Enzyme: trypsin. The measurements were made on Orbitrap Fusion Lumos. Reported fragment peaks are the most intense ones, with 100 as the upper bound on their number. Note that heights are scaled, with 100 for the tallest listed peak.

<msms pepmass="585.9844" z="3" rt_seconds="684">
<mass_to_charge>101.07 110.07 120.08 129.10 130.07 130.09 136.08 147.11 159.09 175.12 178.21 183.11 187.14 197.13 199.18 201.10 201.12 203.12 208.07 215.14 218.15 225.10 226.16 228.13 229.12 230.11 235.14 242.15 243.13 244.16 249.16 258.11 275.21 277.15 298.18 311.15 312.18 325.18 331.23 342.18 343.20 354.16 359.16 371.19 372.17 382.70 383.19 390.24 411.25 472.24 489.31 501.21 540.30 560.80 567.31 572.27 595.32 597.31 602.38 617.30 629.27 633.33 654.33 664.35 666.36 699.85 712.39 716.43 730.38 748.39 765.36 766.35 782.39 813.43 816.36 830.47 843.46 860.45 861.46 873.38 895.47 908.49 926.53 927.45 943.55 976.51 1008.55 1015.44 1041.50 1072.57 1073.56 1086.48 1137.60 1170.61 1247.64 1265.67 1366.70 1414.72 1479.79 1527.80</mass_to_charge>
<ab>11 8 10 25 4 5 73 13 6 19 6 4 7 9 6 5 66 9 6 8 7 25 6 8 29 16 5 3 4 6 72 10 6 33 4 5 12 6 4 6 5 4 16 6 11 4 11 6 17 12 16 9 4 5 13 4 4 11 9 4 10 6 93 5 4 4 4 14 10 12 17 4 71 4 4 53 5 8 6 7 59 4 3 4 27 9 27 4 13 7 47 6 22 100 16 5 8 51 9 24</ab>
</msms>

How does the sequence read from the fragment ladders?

Precursor record: m/z 585.9844 | charge 3+ | neutral mass 1754.931 Da.

y ions, from the C-terminus, starting at water plus a proton (19.018):
y1 175.12: +156.10 = R
y2 312.18: +137.06 = H
y3 411.25: +99.07 = V
y4 540.30: +129.05 = E
y5 597.31: +57.01 = G
y6 654.33: +57.02 = G
y7 782.39: +128.06 = Q
y8 895.47: +113.08 = L/I
y9 1008.55: +113.08 = L/I
y10 1137.60: +129.05 = E
y11 1265.67: +128.07 = Q
y12 1366.70: +101.03 = T
y13 1479.79: +113.09 = L/I
Subtract the last y ion from the whole peptide (MH+): 276.15 = perhaps L/I + Y (order unknown)

Starting from a proton (1.007), the b series reads from the N-terminus:
b2 277.15: +276.14 = perhaps L/I + Y (order unknown)
b3 390.24: +113.09 = L/I
b(n) 748.39: +358.15 = residues left unassigned
b(n) 861.46: +113.07 = L/I

What the steps support is [276.14]LTQELLQGGEVHR; they leave the rest open. L = Leu or Ile.

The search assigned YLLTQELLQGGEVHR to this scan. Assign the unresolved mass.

276.14 Da is YL, whose residues add up to 276.147.
Peptide mass: 1754.932 Da (calculated).

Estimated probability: 99%
Annotation: 101.07: Imm-Q | 110.07: Imm-H | 136.08: Imm-Y | 175.12: y1 | 187.14: int. LT-CO | 197.13: int. LT-H2O | 201.12: int. EV-CO | 215.14: int. LT | 229.12: int. EV | 230.11: int. TQ | 242.15: int. LQ | 243.13: int. EL | 249.16: a2 | 258.11: int. QE | 277.15: b2 | 312.18: y2 | 325.18: int. LTQ-H2O | 343.20: int. LTQ | 359.16: int. TQE | 371.19: int. QEL | 382.70: y7-H2O²⁺ | 383.19: y7-NH3²⁺ | 390.24: b3 | 411.25: y3 | 472.24: int. LTQE | 540.30: y4 | 597.31: y5 | 633.33: y11²⁺ | 654.33: y6 | 730.38: b6-H2O | 748.39: b6 | 765.36: y7-NH3 | 782.39: y7 | 843.46: b7-H2O | 861.46: b7 | 895.47: y8 | 1008.55: y9 | 1137.60: y10 | 1247.64: y11-H2O | 1265.67: y11 | 1366.70: y12 | 1479.79: y13